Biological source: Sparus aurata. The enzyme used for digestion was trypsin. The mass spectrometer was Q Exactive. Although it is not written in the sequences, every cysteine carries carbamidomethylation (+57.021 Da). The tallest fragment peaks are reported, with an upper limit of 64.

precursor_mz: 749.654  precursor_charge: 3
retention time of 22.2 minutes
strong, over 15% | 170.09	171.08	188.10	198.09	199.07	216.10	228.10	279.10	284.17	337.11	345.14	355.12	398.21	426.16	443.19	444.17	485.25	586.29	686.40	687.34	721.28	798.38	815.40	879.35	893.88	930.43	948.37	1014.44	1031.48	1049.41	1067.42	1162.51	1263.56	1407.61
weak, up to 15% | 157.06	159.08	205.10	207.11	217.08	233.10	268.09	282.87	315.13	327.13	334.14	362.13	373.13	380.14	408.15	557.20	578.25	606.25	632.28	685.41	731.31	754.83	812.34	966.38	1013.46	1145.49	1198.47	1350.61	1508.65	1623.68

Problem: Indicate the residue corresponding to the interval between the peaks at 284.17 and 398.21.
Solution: Subtraction gives 114.04, which matches the residue mass of asparagine (N) (114.04).

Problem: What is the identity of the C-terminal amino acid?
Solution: Lysine, K.

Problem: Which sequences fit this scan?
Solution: QSSSAYDTGSTMTDQTTSNHK (99%)

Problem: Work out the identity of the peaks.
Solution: y2 (284.17), y3 (398.21), y4 (485.25), y5 (586.29), y6 (687.34), y7 (815.40), y8 (930.43), y9 (1031.48), y10 (1162.51), y11 (1263.56), y11(2+) (632.28), y13 (1407.61), y14(2+) (754.83), y15 (1623.68), y15(2+) (812.34), y16(2+) (893.88), b2 (216.10), y7-17 (798.38), y9-18 (1013.46), y9-17 (1014.44), y10-17 (1145.49), b2-18 (198.09), b2-17 (199.07), b4-17 (373.13), b5-18 (443.19), b5-17 (444.17), b6-18 (606.25), b7-18 (721.28), b9-18 (879.35), b10-18 (966.38), b11-18 (1067.42), b12-18 (1198.47), a2 (188.10), internal SA (159.08), internal TM-28 (205.10), internal DT (217.08), internal TM (233.10), internal YD (279.10), internal TDQ-18 (327.13), internal TMT (334.14), internal TDQ (345.14), internal YDT-18 (362.13), internal YDT (380.14)

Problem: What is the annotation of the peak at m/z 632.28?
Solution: The identity of the m/z 632.28 peak is y11(2+): the last 11 residues (TMTDQTTSNHK), charge 2+.

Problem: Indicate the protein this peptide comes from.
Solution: Family with sequence similarity 83 member Hb (fam83hb, A0A671UF93), residues 1071 to 1091.

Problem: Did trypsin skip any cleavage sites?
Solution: Zero.